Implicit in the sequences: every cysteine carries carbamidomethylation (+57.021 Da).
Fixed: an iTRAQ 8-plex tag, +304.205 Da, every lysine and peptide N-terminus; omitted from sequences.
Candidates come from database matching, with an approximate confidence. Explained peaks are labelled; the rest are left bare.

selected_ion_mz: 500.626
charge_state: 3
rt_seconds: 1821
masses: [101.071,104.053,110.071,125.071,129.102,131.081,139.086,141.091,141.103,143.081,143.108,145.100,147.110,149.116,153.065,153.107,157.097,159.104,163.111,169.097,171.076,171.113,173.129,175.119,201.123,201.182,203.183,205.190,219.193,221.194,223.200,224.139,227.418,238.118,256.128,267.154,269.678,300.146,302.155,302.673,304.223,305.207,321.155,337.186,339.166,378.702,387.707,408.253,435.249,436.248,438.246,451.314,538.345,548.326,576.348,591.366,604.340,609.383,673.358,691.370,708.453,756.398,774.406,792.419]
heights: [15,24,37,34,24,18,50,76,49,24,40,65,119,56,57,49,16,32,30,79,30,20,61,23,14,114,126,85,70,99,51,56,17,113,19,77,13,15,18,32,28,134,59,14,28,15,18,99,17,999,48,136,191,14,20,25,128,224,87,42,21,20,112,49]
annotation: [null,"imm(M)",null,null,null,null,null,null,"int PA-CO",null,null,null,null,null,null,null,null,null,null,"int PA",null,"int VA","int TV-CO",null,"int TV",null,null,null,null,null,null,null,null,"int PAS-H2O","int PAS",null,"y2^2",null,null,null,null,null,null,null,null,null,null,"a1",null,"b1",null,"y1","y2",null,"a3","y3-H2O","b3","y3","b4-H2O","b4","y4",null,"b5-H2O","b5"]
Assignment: MPASTVASK [high]
Chemical formula: C51[13C]14H114N16[15N]2O19S; Calculated mass: 1498.8639 Da; Intensity explained: 56%; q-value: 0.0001; Neutral mass: 1498.856 Da; Residues whose order the peaks leave open: P2-A3

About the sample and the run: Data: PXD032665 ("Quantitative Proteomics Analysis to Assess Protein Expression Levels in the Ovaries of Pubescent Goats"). Species of origin: Capra hircus. Conditions of this sample: strain: Anhui white goat; material: ovary; itraq mix: prepubertal and pubertal ovaries. Proteolytic enzyme: trypsin. Instrument for these spectra: Q Exactive HF.